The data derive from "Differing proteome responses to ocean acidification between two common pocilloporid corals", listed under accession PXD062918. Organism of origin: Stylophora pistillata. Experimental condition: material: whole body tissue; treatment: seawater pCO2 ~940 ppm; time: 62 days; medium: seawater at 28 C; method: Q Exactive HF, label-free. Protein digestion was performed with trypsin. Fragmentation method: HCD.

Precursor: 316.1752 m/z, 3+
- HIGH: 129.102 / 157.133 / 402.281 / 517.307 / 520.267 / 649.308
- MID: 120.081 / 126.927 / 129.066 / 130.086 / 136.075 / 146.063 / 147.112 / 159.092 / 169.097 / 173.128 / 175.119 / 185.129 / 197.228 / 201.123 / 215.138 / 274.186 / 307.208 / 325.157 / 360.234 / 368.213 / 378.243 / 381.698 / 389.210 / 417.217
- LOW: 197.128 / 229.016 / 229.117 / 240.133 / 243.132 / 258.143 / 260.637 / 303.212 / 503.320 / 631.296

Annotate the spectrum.
m/z 175.119: y1
m/z 303.212: y2
m/z 360.234: y3
m/z 520.267: y4
m/z 260.637: y4 2+
m/z 649.308: y5
m/z 325.157: y5 2+
m/z 381.698: y6 2+
m/z 417.217: y7 2+
m/z 185.129: b2
m/z 631.296: y5-H2O
m/z 157.133: a2
m/z 215.138: int. LE-CO
m/z 243.132: int. LE

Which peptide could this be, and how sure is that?
IALEC(+57.02)GKR
P(correct): 99%
Lower-ranked matches: none found

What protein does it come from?
Acidic leucine-rich nuclear phosphoprotein 32 family member A (Anp32a, A0A2B4S0P7), residues 18 to 25.

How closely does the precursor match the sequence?
Error in ppm: -3.0 (calculated m/z 316.1761).

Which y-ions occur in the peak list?
y1, y2, y3, y4, y5, y6 and y7.